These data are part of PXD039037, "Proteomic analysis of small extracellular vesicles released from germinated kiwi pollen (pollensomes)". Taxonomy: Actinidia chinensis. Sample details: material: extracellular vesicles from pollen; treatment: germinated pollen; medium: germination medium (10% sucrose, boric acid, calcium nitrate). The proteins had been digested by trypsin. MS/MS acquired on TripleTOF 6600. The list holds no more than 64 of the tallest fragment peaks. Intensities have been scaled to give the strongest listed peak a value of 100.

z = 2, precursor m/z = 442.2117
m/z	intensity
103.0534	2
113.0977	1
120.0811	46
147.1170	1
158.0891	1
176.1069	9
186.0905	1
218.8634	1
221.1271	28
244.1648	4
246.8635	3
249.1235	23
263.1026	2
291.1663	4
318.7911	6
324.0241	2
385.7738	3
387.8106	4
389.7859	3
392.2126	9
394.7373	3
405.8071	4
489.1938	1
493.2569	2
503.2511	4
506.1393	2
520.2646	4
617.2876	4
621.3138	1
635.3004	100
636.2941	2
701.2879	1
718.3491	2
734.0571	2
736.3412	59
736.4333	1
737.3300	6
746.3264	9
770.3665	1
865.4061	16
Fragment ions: 291.1663 y3+ +GSK; 392.2126 y4+ +T; 520.2646 y5+ +Q; 635.3004 y6+ +D; 736.3412 y7+ +T; 249.1235 b2+ +FT; 503.2511 y5-NH3+; 617.2876 y6-H2O+; 221.1271 a2+; 120.0811 immonium F
Possible identities: {"FTDQTGSK": 0.99}
Mods: none | Molecular formula: C37H58N10O15 | Error: +0.6 ppm | Intensity explained: 74% | Bond coverage: 5 of 7 | Protein: Aminopeptidase (CEY00_Acc11390, A0A2R6R269) | Organism: Actinidia chinensis | Neutral mass: 882.409 Da | Order taken from the database: G6-K8